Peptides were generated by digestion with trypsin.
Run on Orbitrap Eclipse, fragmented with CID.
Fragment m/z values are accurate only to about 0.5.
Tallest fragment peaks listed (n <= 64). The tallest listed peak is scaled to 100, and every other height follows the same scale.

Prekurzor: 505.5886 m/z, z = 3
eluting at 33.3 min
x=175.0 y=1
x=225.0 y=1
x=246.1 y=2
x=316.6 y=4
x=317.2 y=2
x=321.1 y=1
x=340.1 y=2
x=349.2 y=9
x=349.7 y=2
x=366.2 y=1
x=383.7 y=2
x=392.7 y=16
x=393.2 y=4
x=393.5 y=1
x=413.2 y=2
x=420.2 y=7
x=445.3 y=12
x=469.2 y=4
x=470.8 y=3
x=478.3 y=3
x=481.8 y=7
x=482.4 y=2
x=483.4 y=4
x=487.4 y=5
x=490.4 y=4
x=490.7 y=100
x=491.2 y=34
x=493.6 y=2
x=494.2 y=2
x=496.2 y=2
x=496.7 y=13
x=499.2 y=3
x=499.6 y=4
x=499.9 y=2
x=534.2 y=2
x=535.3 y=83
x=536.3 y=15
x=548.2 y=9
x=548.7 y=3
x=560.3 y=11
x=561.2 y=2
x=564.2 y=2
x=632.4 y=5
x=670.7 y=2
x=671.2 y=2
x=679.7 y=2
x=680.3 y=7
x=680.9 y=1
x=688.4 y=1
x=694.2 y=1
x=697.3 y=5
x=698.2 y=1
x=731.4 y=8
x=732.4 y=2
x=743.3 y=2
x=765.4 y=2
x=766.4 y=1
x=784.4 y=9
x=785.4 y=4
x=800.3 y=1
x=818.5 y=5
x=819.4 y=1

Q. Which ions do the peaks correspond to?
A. 246.1 [y2], 445.3 [y5], 560.3 [y6], 697.3 [y7], 349.2 [y7^2], 784.4 [y8], 392.7 [y8^2], 490.7 [y10^2], 548.2 [y11^2], 420.2 [b1], 535.3 [b2], 632.4 [b3], 731.4 [b4], 818.5 [b5], 478.3 [b6^2], 680.3 [y7-NH3], 536.3 [b2 iso1], 561.2 [y6 iso1], 698.2 [y7 iso1], 732.4 [b4 iso1], 785.4 [y8 iso1], 819.4 [b5 iso1]

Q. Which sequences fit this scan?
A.
#1 [TMTpro]-DDPVSHDGAAAR: 0.99

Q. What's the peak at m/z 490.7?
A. m/z 490.7 is labelled y10^2, which refers to the last 10 residues (PVSHDGAAAR), charge 2+.

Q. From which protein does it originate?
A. Oxidoreductase (KY5_6677, A0A291QJS7), residues 139 to 150.

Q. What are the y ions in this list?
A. y2, y5, y6, y7, y8, y10 and y11.